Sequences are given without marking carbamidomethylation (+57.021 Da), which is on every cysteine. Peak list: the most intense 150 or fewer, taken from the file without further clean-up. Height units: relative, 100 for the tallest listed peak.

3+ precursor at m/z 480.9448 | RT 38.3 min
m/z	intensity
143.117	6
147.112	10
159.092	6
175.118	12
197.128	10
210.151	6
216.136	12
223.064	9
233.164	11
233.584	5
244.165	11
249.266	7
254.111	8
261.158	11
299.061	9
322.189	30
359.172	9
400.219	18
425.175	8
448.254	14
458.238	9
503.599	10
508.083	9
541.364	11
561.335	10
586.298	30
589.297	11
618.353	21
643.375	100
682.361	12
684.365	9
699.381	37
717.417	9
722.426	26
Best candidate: NPFVQLVPSSKPK (prob. 98%)
Molecular formula: C67H109N17O18
Backbone bonds with an ion: 7 of 12
Neutral mass: 1439.813 Da
Annotation:
y(1)+ 147.112
y(2)+ 244.165
y(6)+ 643.375
y(6)++ 322.189
b(3)+ 359.172
b(4)+ 458.238
b(5)+ 586.298
b(6)+ 699.381
b(6)-NH3+ 682.361
int VP 197.128
int SK 216.136
int PSSK 400.219

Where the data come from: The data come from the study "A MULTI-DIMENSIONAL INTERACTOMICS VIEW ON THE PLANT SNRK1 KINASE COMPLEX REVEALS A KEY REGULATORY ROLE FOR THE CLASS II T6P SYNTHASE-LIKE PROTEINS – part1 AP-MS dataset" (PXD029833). The sample material stems from Arabidopsis thaliana. The digestion used trypsin.